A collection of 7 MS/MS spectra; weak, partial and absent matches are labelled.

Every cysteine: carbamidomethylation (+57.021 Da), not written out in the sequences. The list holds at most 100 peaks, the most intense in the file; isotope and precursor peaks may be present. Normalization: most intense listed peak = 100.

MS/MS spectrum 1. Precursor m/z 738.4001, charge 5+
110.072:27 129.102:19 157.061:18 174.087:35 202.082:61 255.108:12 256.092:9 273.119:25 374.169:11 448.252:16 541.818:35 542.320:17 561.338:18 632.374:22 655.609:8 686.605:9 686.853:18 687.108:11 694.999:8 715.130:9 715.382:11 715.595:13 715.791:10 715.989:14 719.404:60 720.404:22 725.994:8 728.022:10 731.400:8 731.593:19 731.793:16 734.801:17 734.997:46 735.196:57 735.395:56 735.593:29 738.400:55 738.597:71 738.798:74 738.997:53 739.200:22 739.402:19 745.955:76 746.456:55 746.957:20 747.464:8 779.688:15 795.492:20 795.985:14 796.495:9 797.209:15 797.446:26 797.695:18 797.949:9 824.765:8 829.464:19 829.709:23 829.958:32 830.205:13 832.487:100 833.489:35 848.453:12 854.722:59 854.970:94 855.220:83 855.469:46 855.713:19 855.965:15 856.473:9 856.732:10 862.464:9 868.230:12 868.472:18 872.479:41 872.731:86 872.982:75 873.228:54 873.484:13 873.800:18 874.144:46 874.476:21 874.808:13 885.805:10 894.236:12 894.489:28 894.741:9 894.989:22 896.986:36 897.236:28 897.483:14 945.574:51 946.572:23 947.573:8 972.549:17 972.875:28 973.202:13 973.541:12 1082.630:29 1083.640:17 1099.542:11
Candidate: NSATEAAKPAKPDEKGEM(+15.99)QVVPVLVHLLSAISSVR (strong, 90%)
Molecular formula: C160H271N45O52S
Theoretical neutral mass: 3686.9665 Da
Organism: Homo sapiens
Measured neutral mass: 3686.964 Da
Peak annotations:
| m/z | ion |
|---|---|
| 448.252 | y4 |
| 561.338 | y5 |
| 632.374 | y6 |
| 719.404 | y7 |
| 832.487 | y8 |
| 945.574 | y9 |
| 1082.630 | y10 |
| 541.818 | y10^2 |
| 745.955 | y14^2 |
| 795.492 | y15^2 |
| 873.800 | y24^3 |
| 972.549 | y27^3 |
| 715.595 | y34^5 |
| 202.082 | b2 |
| 273.119 | b3 |
| 374.169 | b4 |
| 1099.542 | b21^2 |
| 255.108 | b3-H2O |
| 256.092 | b3-NH3 |
| 174.087 | a2 |
| 734.801 | parent-H2O^5 |
| 734.997 | parent-NH3^5 |
| 738.400 | parent^5 |
| 110.072 | imm(H) |
| 542.320 | y10^2+i |
| 715.791 | y34^5+i |
| 715.989 | y34^5+2i |
| 720.404 | y7+i |
| 735.196 | parent-NH3^5+i |
| 735.395 | parent-NH3^5+2i |
| 735.593 | parent-NH3^5+3i |
| 738.597 | parent^5+i |
| 738.798 | parent^5+2i |
| 738.997 | parent^5+3i |
| 746.456 | y14^2+i |
| 746.957 | y14^2+2i |
| 747.464 | y14^2+3i |
| 833.489 | y8+i |
| 946.572 | y9+i |
| 947.573 | y9+2i |
| 972.875 | y27^3+i |
| 973.202 | y27^3+2i |
| 973.541 | y27^3+3i |
| 1083.640 | y10+i |

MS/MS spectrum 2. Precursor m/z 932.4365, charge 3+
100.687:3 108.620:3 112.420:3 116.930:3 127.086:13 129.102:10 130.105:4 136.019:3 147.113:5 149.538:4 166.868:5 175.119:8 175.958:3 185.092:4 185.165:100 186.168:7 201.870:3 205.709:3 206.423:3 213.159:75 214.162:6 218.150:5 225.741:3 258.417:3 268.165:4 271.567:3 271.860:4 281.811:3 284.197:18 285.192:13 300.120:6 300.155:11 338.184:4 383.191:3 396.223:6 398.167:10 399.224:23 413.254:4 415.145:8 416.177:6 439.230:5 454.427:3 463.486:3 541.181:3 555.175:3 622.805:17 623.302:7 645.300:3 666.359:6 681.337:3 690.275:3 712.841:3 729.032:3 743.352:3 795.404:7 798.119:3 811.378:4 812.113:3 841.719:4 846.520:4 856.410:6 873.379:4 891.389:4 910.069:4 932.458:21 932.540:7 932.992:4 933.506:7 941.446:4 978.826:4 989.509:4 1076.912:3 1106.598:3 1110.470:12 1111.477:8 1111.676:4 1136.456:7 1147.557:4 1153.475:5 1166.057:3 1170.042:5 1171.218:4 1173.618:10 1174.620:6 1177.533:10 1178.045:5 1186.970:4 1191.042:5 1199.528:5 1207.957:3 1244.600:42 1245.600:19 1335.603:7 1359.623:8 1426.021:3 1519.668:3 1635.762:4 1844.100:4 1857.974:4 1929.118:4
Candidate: VLADPSDDTK(+43.01)GFFDPNTHENLTYR (very strong, 98%)
Molecular formula: C122H179N33O43
Theoretical neutral mass: 2794.2835 Da
Organism: Homo sapiens
Measured neutral mass: 2794.288 Da
Peak annotations:
| m/z | ion |
|---|---|
| 175.119 | y1 |
| 338.184 | y2 |
| 439.230 | y3 |
| 666.359 | y5 |
| 795.404 | y6 |
| 1147.557 | y9 |
| 1244.600 | y10 |
| 622.805 | y10^2 |
| 1359.623 | y11 |
| 941.446 | y15^2 |
| 213.159 | b2 |
| 284.197 | b3 |
| 399.224 | b4 |
| 645.300 | b12^2 |
| 1635.762 | y13-H2O |
| 873.379 | b16-NH3^2 |
| 1170.042 | b21-H2O^2 |
| 185.165 | a2 |
| 185.092 | int(PS) |
| 300.120 | int(DPS) |
| 300.155 | int(LAD) |
| 415.145 | int(DPSD) |
| 186.168 | a2+i |
| 214.162 | b2+i |
| 623.302 | y10^2+i |
| 1245.600 | y10+i |

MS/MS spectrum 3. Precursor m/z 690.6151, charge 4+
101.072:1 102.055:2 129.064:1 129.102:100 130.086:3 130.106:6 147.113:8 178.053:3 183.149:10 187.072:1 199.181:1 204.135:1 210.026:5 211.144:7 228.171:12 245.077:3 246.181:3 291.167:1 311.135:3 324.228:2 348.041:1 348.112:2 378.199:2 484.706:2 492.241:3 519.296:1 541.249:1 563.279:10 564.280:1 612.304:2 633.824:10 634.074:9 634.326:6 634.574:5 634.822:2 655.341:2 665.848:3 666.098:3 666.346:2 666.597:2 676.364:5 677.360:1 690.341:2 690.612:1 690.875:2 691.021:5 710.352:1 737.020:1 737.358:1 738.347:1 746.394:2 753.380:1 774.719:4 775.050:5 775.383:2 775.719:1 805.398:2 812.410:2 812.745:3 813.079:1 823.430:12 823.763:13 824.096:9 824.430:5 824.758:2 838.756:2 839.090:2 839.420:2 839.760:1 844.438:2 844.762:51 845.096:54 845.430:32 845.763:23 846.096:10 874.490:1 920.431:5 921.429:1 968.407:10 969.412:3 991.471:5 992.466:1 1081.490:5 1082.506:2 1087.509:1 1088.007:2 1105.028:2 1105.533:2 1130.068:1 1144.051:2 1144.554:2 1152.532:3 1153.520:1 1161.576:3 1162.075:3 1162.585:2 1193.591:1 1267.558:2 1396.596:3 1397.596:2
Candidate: VKPLLQVSRQEEEMM(+15.99)AKEEELVK (weak, 55%) or VKPLLQVSRQEEEM(+15.99)MAKEEELVK (weak, 45%)
Organism: Homo sapiens
Measured neutral mass: 2758.431 Da
Peak annotations (best match):
| m/z | ion |
|---|---|
| 147.113 | y1 |
| 246.181 | y2 |
| 746.394 | y6 |
| 874.490 | y7 |
| 612.304 | y10^2 |
| 991.471 | y16^2 |
| 1105.028 | y18^2 |
| 737.020 | y18^3 |
| 1161.576 | y19^2 |
| 774.719 | y19^3 |
| 812.410 | y20^3 |
| 844.762 | y21^3 |
| 633.824 | y21^4 |
| 665.848 | y22^4 |
| 228.171 | b2 |
| 838.756 | b21^3 |
| 129.102 | y1-H2O |
| 130.086 | y1-NH3 |
| 211.144 | b2-NH3 |
| 690.612 | parent^4 |
| 324.228 | int(PLL) |
| 101.072 | imm(Q) |
| 102.055 | imm(E) |
| 130.106 | y1-H2O+i |
| 634.074 | y21^4+i |
| 634.326 | y21^4+2i |
| 634.574 | y21^4+3i |
| 666.098 | y22^4+i |
| 666.346 | y22^4+2i |
| 666.597 | y22^4+3i |
| 737.358 | y18^3+i |
| 775.050 | y19^3+i |
| 775.383 | y19^3+2i |
| 775.719 | y19^3+3i |
| 812.745 | y20^3+i |
| 813.079 | y20^3+2i |
| 839.090 | b21^3+i |
| 839.420 | b21^3+2i |
| 839.760 | b21^3+3i |
| 845.096 | y21^3+i |
| 845.430 | y21^3+2i |
| 845.763 | y21^3+3i |
| 1105.533 | y18^2+i |
| 1162.075 | y19^2+i |
| 1162.585 | y19^2+2i |

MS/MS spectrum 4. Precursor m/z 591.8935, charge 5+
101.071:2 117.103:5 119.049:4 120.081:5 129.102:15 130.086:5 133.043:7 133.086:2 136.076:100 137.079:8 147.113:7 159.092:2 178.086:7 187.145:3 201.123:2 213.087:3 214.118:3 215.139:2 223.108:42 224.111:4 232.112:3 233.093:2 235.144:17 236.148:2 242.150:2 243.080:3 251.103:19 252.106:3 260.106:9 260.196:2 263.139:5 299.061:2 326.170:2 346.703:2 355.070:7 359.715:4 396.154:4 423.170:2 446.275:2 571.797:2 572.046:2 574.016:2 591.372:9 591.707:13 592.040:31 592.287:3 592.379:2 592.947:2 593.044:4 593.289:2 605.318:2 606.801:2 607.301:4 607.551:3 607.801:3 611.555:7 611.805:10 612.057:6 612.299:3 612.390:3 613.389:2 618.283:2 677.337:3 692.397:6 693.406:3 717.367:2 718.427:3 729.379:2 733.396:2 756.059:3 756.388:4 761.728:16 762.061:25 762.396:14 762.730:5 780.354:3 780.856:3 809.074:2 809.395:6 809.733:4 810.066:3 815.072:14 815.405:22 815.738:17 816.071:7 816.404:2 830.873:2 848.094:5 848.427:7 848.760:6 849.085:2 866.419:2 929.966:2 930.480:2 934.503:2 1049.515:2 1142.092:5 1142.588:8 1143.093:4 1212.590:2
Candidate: YSYVCPDLVKEFNKYDTDGSKWIK (very strong, 99%)
Molecular formula: C136H199N31O41S
Theoretical neutral mass: 2954.4160 Da
Organism: Homo sapiens
Measured neutral mass: 2954.431 Da
Peak annotations:
| m/z | ion |
|---|---|
| 147.113 | y1 |
| 260.196 | y2 |
| 446.275 | y3 |
| 718.427 | y6 |
| 359.715 | y6^2 |
| 934.503 | y8 |
| 1049.515 | y9 |
| 1212.590 | y10 |
| 606.801 | y10^2 |
| 929.966 | y15^2 |
| 729.379 | y18^3 |
| 1142.092 | y19^2 |
| 761.728 | y19^3 |
| 815.072 | y20^3 |
| 848.094 | y21^3 |
| 251.103 | b2 |
| 129.102 | y1-H2O |
| 130.086 | y1-NH3 |
| 233.093 | b2-H2O |
| 396.154 | b3-H2O |
| 223.108 | a2 |
| 213.087 | int(PD) |
| 232.112 | int(VC-CO) |
| 235.144 | int(YV-CO) |
| 260.106 | int(VC) |
| 263.139 | int(YV) |
| 326.170 | int(PDL) |
| 423.170 | int(YVC) |
| 120.081 | imm(F) |
| 133.043 | imm(C(cam)) |
| 136.076 | imm(Y) |
| 159.092 | imm(W) |
| 137.079 | imm(Y)+i |
| 224.111 | a2+i |
| 236.148 | int(YV-CO)+i |
| 252.106 | b2+i |
| 762.061 | y19^3+i |
| 762.396 | y19^3+2i |
| 762.730 | y19^3+3i |
| 815.405 | y20^3+i |
| 815.738 | y20^3+2i |
| 816.071 | y20^3+3i |
| 848.427 | y21^3+i |
| 848.760 | y21^3+2i |
| 1142.588 | y19^2+i |
| 1143.093 | y19^2+2i |

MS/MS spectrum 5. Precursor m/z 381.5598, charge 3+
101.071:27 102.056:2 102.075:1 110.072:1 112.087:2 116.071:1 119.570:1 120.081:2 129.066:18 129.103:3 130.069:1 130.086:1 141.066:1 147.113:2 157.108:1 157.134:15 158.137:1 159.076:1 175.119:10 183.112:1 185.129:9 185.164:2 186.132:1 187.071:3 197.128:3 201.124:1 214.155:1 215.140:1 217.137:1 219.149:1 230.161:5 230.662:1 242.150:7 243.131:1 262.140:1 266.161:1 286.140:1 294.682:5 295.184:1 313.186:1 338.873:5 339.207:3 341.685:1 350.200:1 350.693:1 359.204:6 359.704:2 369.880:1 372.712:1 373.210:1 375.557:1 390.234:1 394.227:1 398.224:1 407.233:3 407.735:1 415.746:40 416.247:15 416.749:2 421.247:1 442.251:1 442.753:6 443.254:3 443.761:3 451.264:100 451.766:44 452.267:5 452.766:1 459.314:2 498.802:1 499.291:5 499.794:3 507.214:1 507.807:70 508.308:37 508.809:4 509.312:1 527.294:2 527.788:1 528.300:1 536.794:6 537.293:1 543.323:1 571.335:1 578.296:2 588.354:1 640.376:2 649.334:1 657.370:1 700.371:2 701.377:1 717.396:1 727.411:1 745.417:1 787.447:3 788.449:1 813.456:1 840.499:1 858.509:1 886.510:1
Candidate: GALALEEKRR (very strong, 99%)
Molecular formula: C48H87N17O15
Theoretical neutral mass: 1141.6568 Da
Organism: Homo sapiens
Measured neutral mass: 1141.658 Da
Peak annotations:
| m/z | ion |
|---|---|
| 175.119 | y1 |
| 459.314 | y3 |
| 230.161 | y3^2 |
| 588.354 | y4 |
| 294.682 | y4^2 |
| 717.396 | y5 |
| 359.204 | y5^2 |
| 415.746 | y6^2 |
| 451.264 | y7^2 |
| 507.807 | y8^2 |
| 338.873 | y8^3 |
| 543.323 | y9^2 |
| 129.066 | b2 |
| 242.150 | b3 |
| 313.186 | b4 |
| 157.108 | y1-H2O |
| 571.335 | y4-NH3 |
| 700.371 | y5-NH3 |
| 350.200 | y5-H2O^2 |
| 350.693 | y5-NH3^2 |
| 813.456 | y6-NH3 |
| 407.233 | y6-NH3^2 |
| 442.753 | y7-NH3^2 |
| 498.802 | y8-H2O^2 |
| 499.291 | y8-NH3^2 |
| 101.071 | a2 |
| 214.155 | a3 |
| 375.557 | parent-H2O^3 |
| 157.134 | int(AL-CO) |
| 185.129 | int(AL) |
| 102.056 | imm(E) |
| 112.087 | imm(R-NH3) |
| 102.075 | a2+i |
| 130.069 | b2+i |
| 158.137 | int(AL-CO)+i |
| 186.132 | int(AL)+i |
| 230.662 | y3^2+i |
| 295.184 | y4^2+i |
| 339.207 | y8^3+i |
| 359.704 | y5^2+i |
| 407.735 | y6-NH3^2+i |
| 416.247 | y6^2+i |
| 416.749 | y6^2+2i |
| 443.254 | y7-NH3^2+i |
| 451.766 | y7^2+i |
| 452.267 | y7^2+2i |
| 452.766 | y7^2+3i |
| 499.794 | y8-NH3^2+i |
| 508.308 | y8^2+i |
| 508.809 | y8^2+2i |
| 509.312 | y8^2+3i |
| 701.377 | y5-NH3+i |

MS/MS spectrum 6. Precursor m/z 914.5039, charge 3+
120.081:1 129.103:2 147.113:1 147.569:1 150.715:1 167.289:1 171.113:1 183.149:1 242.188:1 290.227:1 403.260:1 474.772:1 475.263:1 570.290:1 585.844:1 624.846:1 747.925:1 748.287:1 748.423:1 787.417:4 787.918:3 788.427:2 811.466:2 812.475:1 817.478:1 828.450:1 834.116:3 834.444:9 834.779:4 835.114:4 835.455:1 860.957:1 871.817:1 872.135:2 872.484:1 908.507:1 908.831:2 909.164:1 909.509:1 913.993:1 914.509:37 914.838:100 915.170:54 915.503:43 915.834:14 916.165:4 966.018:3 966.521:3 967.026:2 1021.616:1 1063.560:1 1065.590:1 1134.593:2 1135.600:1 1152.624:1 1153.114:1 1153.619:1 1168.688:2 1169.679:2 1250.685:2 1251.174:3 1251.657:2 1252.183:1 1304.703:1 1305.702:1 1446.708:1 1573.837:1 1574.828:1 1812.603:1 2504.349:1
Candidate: KLPVSSAQPLFPTAGLADMTAELQKK (strong, 90%)
Molecular formula: C123H205N31O37S
Theoretical neutral mass: 2740.4833 Da
Organism: Homo sapiens
Measured neutral mass: 2740.490 Da
Peak annotations:
| m/z | ion |
|---|---|
| 147.113 | y1 |
| 403.260 | y3 |
| 817.478 | y7 |
| 474.772 | y8^2 |
| 1063.560 | y9 |
| 1134.593 | y10 |
| 1304.703 | y12 |
| 1573.837 | y15 |
| 787.417 | y15^2 |
| 860.957 | y16^2 |
| 966.018 | y18^2 |
| 1065.590 | y20^2 |
| 1152.624 | y22^2 |
| 1250.685 | y24^2 |
| 834.116 | y24^3 |
| 242.188 | b2 |
| 811.466 | b8 |
| 908.507 | b9 |
| 1021.616 | b10 |
| 1168.688 | b11 |
| 747.925 | b15^2 |
| 129.103 | y1-H2O |
| 624.846 | b12-NH3^2 |
| 908.831 | parent-NH3^3 |
| 914.509 | parent^3 |
| 570.290 | int(PVSSAQ) |
| 120.081 | imm(F) |
| 748.423 | b15^2+i |
| 787.918 | y15^2+i |
| 788.427 | y15^2+2i |
| 812.475 | b8+i |
| 834.444 | y24^3+i |
| 834.779 | y24^3+2i |
| 835.114 | y24^3+3i |
| 909.164 | parent-NH3^3+i |
| 914.838 | parent^3+i |
| 915.170 | parent^3+2i |
| 915.503 | parent^3+3i |
| 966.521 | y18^2+i |
| 967.026 | y18^2+2i |
| 1135.600 | y10+i |
| 1305.702 | y12+i |
| 1574.828 | y15+i |

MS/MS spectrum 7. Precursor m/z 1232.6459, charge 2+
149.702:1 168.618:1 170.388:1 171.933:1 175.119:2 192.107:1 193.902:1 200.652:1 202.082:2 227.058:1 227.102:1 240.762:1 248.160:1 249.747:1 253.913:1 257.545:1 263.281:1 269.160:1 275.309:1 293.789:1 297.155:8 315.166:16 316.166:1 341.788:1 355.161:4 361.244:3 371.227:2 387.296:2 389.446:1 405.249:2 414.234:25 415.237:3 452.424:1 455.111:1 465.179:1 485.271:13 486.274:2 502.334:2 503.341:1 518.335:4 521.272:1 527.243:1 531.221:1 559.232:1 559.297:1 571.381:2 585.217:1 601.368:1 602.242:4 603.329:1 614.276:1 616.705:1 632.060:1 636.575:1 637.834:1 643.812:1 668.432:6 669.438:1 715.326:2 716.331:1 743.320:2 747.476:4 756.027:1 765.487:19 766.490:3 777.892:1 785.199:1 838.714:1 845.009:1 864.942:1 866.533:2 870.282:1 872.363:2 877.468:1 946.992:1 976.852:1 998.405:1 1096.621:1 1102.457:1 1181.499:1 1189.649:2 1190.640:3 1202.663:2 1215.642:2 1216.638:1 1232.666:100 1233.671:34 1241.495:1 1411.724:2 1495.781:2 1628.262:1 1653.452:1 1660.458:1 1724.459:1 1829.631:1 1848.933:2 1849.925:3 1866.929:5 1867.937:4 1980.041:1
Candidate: (+43.01)-ASLVALPEQTASEEETPPPLLTK (very strong, 99%)
Molecular formula: C108H178N26O39
Theoretical neutral mass: 2463.2745 Da
Organism: Homo sapiens
Measured neutral mass: 2463.277 Da
Peak annotations:
| m/z | ion |
|---|---|
| 248.160 | y2 |
| 361.244 | y3 |
| 571.381 | y5 |
| 668.432 | y6 |
| 765.487 | y7 |
| 866.533 | y8 |
| 1411.724 | y13 |
| 1866.929 | y17 |
| 202.082 | b2 |
| 315.166 | b3 |
| 414.234 | b4 |
| 485.271 | b5 |
| 747.476 | y7-H2O |
| 1848.933 | y17-H2O |
| 297.155 | b3-H2O |
| 227.102 | int(PE) |
| 355.161 | int(PEQ) |
| 371.227 | int(SLVA) |
| 405.249 | int(PPPL) |
| 518.335 | int(PPPLL) |
| 527.243 | int(PEQTA) |
| 614.276 | int(PEQTAS) |
| 316.166 | b3+i |
| 415.237 | b4+i |
| 486.274 | b5+i |
| 669.438 | y6+i |
| 766.490 | y7+i |
| 1849.925 | y17-H2O+i |
| 1867.937 | y17+i |

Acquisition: Sample: Homo sapiens. Proteins were cut into peptides with trypsin. Ions fragmented via HCD.